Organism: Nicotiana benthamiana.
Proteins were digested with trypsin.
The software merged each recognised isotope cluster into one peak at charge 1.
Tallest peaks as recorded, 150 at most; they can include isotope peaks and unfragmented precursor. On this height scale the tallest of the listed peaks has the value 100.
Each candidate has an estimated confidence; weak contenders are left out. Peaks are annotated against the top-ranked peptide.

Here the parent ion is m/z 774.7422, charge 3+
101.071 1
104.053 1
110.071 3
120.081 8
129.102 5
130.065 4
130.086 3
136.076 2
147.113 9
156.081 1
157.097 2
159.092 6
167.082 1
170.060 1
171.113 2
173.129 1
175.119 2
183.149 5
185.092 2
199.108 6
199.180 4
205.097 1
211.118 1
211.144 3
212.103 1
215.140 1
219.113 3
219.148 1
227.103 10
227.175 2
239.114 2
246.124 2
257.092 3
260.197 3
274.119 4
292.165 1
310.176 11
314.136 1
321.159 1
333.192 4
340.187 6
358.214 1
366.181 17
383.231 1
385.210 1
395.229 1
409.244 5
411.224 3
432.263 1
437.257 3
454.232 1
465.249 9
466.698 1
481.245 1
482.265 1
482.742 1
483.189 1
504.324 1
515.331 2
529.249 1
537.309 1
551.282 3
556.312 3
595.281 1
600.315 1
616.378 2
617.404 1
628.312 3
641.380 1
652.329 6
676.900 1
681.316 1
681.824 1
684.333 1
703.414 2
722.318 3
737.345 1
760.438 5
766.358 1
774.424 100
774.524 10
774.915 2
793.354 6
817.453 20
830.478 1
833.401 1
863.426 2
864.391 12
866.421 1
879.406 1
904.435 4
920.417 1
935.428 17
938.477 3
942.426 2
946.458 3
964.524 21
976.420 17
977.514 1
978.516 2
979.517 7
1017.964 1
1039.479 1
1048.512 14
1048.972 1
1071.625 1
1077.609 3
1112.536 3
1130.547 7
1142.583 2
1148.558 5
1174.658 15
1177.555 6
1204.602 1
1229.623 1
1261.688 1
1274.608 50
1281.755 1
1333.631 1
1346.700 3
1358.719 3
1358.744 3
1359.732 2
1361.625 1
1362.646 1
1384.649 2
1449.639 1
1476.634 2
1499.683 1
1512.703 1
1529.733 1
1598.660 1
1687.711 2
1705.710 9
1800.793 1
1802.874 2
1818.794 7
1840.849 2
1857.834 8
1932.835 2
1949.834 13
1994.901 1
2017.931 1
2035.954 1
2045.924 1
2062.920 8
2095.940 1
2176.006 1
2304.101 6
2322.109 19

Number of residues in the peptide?
Length: 23 residues.

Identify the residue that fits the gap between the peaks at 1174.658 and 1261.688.
The difference is 87.030, which corresponds to serine (S), residue mass 87.032.

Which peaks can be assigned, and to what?
101.071,imm. Q
120.081,imm. F
171.113,a2
175.119,y1
199.108,b2
358.214,internal-PIF
395.229,internal-PSPI
454.232,internal-PQLD
515.331,y5
551.282,internal-PPQLD
616.378,y6
652.329,b6
703.414,y7
760.438,y8
817.453,y9
863.426,b8
946.458,b9-H2O
964.524,y10
1077.609,y11
1130.547,b11-H2O
1148.558,b11
1174.658,y12
1261.688,y13
1358.744,y14

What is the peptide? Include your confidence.
TPPQLDPNTPSPIFGGSTGGLLR
Posterior probability: 98%

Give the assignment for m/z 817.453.
It is y9 at m/z 817.453: the last 9 residues (GGSTGGLLR), charge 1+.

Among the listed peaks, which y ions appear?
y1, y5, y6, y7, y8, y9, y10, y11, y12, y13 and y14.